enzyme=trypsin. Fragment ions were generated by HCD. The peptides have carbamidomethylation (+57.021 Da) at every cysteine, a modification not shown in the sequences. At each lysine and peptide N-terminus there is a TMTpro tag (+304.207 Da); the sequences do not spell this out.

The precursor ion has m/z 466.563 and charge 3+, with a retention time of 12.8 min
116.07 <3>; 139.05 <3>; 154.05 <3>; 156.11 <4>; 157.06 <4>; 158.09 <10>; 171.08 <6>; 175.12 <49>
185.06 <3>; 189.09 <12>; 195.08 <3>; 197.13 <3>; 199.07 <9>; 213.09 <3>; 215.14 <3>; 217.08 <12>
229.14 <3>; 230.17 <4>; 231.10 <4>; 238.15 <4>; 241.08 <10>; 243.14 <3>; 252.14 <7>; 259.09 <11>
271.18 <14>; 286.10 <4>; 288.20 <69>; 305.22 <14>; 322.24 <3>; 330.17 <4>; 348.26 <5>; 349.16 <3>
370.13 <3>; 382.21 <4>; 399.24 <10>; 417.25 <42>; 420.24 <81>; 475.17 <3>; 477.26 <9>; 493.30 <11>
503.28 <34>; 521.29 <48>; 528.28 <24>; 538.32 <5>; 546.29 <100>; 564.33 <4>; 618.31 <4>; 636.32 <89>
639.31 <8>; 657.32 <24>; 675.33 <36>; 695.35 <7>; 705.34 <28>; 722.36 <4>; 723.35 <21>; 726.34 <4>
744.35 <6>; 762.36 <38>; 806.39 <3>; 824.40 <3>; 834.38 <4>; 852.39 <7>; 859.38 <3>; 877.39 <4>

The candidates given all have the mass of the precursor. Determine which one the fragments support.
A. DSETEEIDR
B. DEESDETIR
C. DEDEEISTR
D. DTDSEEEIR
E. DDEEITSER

It is D, DTDSEEEIR. Matched ions (b and y): 4 for A, 3 for B, 2 for C, 12 for D and 2 for E.

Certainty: firm
Identified fragments:
| m/z | ion |
|---|---|
| 546.29 | y4 |
| 636.32 | b3 |
| 420.24 | b1 |
| 288.20 | y2 |
| 175.12 | y1 |
| 521.29 | b2 |
| 417.25 | y3 |
| 762.36 | y6 |
| 675.33 | y5 |
| 503.28 | b2-18 |
| 705.34 | b4-18 |
| 657.32 | y5-18 |
| 528.28 | y4-18 |
| 723.35 | b4 |
| 271.18 | y2-17 |
| 305.22 | whole tag |
| 217.08 | int(TD) |
| 189.09 | int(TD-28) |
| 493.30 | a2 |
| 259.09 | int(EE) |
| 158.09 | y1-17 |
| 399.24 | y3-18 |
| 241.08 | int(EE-18) |
| 199.07 | int(TD-18) |
| 852.39 | b5 |
| 695.35 | a4 |
| 744.35 | y6-18 |
| 834.38 | b5-18 |
| 618.31 | b3-18 |
| 231.10 | int(EE-28) |
| 877.39 | y7 |
| 859.38 | y7-18 |
| 824.40 | a5 |
| 475.17 | int(SEEE) |